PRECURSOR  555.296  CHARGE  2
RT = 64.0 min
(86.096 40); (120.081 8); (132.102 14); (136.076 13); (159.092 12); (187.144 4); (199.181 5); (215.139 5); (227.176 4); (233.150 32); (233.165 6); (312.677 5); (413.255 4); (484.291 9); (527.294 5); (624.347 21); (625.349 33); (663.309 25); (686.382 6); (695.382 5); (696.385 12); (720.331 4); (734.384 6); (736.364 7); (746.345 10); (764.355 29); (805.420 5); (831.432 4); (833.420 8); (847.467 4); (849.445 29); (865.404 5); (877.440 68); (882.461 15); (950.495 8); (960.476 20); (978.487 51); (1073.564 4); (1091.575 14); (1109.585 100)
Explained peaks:
132.102 y1 +L
233.150 y2 +T
663.309 b5
764.355 b6 +T
877.440 b7 +I
978.487 b8 +T
215.139 y2-H2O
746.345 b6-H2O
960.476 b8-H2O
736.364 a6
849.445 a7
950.495 a8
1109.585 parent
86.096 imm L/I
136.076 imm Y
Candidates: {"YLRDDTITL": 0.99}
Modified residues: none
Molecular formula: C49H80N12O17
Backbone bonds with an ion: 4 of 8
Species: Homo sapiens
Observed mass: 1108.577 Da
Probable second peptide in the scan: LLWAPPPSRA, charge 2, m/z 554.32; its peaks: b2 227.176, b3 413.255, b4 484.291, y5 527.294, y6 624.347, y7 695.382

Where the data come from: Sampled organism(s): Homo sapiens. Experimental condition: run type: fraction series; strain: SK-N-MC expressing HLA-A*02:01; material: cells; health: Ewing sarcoma; treatment: untreated; extract: HLA class I peptides (bb7.2 immunoprecipitation); fraction: 2. Protease: none. The instrument used was Orbitrap Fusion.